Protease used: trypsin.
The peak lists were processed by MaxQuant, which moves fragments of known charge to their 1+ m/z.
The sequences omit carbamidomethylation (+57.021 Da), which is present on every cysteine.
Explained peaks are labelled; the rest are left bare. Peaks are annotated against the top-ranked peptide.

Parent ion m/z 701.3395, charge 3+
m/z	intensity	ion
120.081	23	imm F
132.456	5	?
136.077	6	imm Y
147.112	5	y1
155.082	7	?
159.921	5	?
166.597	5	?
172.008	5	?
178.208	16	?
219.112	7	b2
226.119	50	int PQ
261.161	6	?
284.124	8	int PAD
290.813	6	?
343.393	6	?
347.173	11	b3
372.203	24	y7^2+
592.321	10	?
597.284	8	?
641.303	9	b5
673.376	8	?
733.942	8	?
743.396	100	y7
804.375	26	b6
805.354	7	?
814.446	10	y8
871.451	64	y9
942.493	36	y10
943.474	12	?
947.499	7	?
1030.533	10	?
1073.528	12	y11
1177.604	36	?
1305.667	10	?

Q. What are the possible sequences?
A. FAQFFYPQMAGAPADEALK - 99%

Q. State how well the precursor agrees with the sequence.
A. The calculated value is m/z 701.3399, and the resulting error is -0.6 ppm.

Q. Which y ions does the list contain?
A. y1, y7, y8, y9, y10 and y11.

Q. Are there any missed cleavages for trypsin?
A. No missed cleavages.

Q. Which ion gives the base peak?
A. m/z 743.396 represents y7, namely the last 7 residues (PADEALK), charge 1+.